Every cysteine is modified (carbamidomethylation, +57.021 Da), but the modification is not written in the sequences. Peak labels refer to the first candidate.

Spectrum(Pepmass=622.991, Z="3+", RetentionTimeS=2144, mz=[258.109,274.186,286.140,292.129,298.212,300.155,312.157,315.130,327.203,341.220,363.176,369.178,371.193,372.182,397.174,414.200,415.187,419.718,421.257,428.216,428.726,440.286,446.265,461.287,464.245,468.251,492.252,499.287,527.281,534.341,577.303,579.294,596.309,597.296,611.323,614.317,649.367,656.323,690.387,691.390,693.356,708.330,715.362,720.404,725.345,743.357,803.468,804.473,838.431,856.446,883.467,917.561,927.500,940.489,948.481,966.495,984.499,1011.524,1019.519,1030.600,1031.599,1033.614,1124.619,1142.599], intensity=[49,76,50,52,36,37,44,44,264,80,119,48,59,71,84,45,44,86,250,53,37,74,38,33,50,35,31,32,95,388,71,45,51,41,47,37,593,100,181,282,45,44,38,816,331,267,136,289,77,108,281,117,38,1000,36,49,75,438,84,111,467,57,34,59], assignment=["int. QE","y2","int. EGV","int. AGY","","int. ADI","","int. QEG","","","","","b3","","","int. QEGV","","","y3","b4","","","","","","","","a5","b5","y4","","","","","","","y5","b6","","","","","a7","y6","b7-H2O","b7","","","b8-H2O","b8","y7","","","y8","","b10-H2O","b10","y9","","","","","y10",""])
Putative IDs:
1. IQEGVESLAGYADIFVR (99%)
Monoisotopic mass: 1865.9523 Da
Intensity explained: 61%
Precursor neutral mass: 1865.951 Da
Residues the ladder does not order: I1-E3, V16-R17
Likely interfering peptide: LVNLILMDAIK, charge 2, m/z 621.88; its peaks: b3 327.203, b4 440.286, y5 577.303, y6 690.387, y7 803.468, y9 1030.600

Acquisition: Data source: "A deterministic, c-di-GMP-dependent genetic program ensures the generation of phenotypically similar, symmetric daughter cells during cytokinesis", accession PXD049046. Organism(s): Myxococcus xanthus. Recorded for this sample: material: cells; treatment: biotin 100 µM and cephalexin 35 µg/ml; time: 4 h; medium: 1% CTT liquid medium; extract: streptavidin enrichment of biotinylated proteins, on-bead tryptic digest. Cleaved with trypsin. Mass spectrometer Orbitrap Exploris 480, fragmentation HCD.